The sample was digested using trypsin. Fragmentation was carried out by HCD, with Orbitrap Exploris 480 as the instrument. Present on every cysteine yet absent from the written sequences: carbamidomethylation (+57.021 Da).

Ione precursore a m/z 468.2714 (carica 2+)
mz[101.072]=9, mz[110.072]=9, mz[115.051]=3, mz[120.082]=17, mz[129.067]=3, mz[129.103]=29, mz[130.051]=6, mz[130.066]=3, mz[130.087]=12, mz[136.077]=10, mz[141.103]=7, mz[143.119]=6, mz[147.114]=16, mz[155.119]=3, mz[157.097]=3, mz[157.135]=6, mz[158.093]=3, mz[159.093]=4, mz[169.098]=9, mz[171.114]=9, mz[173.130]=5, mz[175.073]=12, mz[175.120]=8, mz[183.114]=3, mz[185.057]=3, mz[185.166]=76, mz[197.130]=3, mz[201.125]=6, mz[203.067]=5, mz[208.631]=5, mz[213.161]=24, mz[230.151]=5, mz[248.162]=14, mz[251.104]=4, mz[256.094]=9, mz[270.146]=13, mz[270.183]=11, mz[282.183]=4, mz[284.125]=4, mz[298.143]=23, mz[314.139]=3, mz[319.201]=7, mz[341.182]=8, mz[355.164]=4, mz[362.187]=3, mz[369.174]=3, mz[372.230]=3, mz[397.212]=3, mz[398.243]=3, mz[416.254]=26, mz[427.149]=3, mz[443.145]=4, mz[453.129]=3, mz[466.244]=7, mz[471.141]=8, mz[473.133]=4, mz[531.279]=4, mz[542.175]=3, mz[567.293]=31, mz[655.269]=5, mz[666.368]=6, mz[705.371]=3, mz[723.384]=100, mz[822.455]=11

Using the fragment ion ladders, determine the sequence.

The uncharged mass of the precursor at m/z 468.2714 (2+) is 934.528 Da.

In the y series, reading runs from the C-terminus and begins at water plus a proton (19.018):
y1 175.120: +156.102 = R
y 466.244: +291.124 = perhaps Q + Y (order unknown)
y 567.293: +101.049 = T
y 666.368: +99.075 = V
y 723.384: +57.016 = G
y 822.455: +99.071 = V
Gap between the last y ion and the whole peptide (MH+): 113.08 = L/I

The b-ion series, read from the N-terminus, with a start of 1.007 (one proton):
b2 213.161: +212.154 = perhaps L/I + V (order unknown)
b3 270.183: +57.022 = G

Reading, N- to C-terminus: LVGVT<291.124>R (unresolved stretches are given as masses). L is written for L/I.

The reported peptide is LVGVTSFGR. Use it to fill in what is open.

291.124 Da is SFG, whose residues add up to 291.122.
The peptide's calculated mass is 934.524 Da.

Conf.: 99%
Interpreted peaks: 120.082 immonium F; 129.103 internal-VG-CO; 157.097 internal-VG; 158.093 y1-NH3; 173.130 internal-VT-CO; 175.120 y1; 183.114 internal-VT-H2O; 185.166 a2; 201.125 internal-VT; 213.161 b2; 270.183 b3; 362.187 y3-NH3; 466.244 y4; 567.293 y5; 666.368 y6; 705.371 y7-H2O; 723.384 y7; 822.455 y8